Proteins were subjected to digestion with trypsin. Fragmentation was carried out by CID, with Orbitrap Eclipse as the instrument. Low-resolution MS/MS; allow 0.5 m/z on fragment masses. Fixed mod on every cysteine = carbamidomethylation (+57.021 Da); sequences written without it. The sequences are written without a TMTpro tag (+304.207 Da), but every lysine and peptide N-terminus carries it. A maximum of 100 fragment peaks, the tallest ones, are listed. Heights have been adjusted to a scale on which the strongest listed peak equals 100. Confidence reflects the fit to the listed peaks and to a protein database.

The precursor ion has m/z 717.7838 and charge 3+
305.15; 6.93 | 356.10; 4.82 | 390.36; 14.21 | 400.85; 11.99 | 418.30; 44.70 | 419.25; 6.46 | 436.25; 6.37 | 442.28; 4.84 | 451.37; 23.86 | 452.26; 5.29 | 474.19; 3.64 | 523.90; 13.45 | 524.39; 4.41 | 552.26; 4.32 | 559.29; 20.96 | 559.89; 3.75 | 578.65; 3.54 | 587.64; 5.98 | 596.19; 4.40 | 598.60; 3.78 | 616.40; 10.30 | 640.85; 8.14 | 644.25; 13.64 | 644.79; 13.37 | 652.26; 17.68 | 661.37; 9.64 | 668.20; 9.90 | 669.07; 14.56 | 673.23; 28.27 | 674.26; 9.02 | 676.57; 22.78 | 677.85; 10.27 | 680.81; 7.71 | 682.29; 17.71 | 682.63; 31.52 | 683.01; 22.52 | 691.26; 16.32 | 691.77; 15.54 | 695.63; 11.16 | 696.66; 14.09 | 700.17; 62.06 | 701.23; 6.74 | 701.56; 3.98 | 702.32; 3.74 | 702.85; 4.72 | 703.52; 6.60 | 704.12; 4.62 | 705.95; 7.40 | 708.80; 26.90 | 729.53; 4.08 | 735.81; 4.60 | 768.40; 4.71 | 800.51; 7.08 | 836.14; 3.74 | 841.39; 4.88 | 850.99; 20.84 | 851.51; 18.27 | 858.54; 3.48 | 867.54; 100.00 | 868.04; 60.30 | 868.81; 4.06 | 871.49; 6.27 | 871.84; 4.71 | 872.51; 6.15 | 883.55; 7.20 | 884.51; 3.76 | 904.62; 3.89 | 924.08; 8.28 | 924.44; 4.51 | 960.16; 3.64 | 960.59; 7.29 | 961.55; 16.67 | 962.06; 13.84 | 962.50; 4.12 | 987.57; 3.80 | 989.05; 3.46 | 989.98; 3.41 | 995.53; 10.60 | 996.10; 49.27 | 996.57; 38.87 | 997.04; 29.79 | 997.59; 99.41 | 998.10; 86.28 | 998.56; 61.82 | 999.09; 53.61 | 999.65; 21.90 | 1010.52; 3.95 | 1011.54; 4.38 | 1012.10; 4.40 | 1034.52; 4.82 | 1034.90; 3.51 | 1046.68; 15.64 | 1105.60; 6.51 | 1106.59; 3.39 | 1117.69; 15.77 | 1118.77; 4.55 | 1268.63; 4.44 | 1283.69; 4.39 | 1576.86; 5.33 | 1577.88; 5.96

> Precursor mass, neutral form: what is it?
The expression (m/z − 1.00728) × 3 evaluates to 2150.330 Da.

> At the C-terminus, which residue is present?
K, lysine.

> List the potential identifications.
LPTIAAYAYKK
Probability correct: 99%
Other possibilities: none found

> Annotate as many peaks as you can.
mz,ion
451.37,y1
883.55,y2
1046.68,y3
523.90,y3++
1117.69,y4
559.29,y4++
640.85,y5++
676.57,y6++
768.40,y8++
867.54,y10++
418.30,b1
616.40,b3
729.53,b4
800.51,b5
400.85,b5++
871.49,b6
436.25,b6++
1034.52,b7
1105.60,b8
1268.63,b9
850.99,b10++
390.36,a1
419.25,b1 iso1
452.26,y1 iso1
884.51,y2 iso1
1106.59,b8 iso1
1118.77,y4 iso1

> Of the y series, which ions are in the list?
y1, y2, y3, y4, y5, y6, y8 and y10.

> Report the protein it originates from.
Citrate synthase (KY5_2891c, A0A291Q874), residues 172 to 182 (not unique: other genes encoding it, 1).

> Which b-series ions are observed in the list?
b1, b3, b4, b5, b6, b7, b8, b9 and b10.